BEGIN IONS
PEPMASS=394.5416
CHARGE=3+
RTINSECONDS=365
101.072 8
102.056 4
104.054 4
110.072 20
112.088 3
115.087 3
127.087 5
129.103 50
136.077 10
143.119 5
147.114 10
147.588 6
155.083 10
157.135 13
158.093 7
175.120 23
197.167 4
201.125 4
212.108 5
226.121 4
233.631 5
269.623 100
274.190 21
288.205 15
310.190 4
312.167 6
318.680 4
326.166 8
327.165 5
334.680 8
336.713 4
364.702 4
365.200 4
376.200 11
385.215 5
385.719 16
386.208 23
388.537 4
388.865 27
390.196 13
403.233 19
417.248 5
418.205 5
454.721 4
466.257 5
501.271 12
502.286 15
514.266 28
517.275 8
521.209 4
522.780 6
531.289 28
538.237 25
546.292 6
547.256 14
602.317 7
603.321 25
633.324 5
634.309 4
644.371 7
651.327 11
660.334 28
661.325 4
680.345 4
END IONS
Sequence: HREDIQEVR
ID confidence: 99%
Modifications: none
Elemental formula: C48H80N18O17
Calculated monoisotopic mass: 1180.5949 Da
Precursor error: +6.8 ppm
Intensity explained: 53%
Species: Acididesulfobacillus acetoxydans
Observed mass: 1180.603 Da
Termini: one end was not made by the enzyme
Order not shown by the fragments: none
Fragment ions: 101.072 -> immonium Q; 102.056 -> immonium E; 110.072 -> immonium H; 112.088 -> immonium R-NH3; 147.588 -> b(2) 2+; 158.093 -> y(1)-NH3; 175.120 -> y(1); 212.108 -> b(3) 2+; 269.623 -> b(4) 2+; 274.190 -> y(2); 326.166 -> b(5) 2+; 386.208 -> y(3)-NH3; 388.537 -> precursor-H2O 3+; 388.865 -> precursor-NH3 3+; 390.196 -> b(6) 2+; 403.233 -> y(3); 454.721 -> b(7) 2+; 514.266 -> y(4)-NH3; 521.209 -> b(4)-NH3; 522.780 -> y(8) 2+; 531.289 -> y(4); 538.237 -> b(4); 644.371 -> y(5); 651.327 -> b(5)

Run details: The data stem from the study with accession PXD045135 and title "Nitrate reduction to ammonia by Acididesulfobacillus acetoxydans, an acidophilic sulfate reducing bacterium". Taxon: Acididesulfobacillus acetoxydans. Sample conditions: strain: DSM 29876; material: cells; medium: anoxic basal medium with glycerol and yeast extract; time: mid-exponential phase; treatment: nitrate as electron acceptor (20 mM nitrate). The protease here was trypsin. Run on Orbitrap Exploris 480, fragmented with HCD.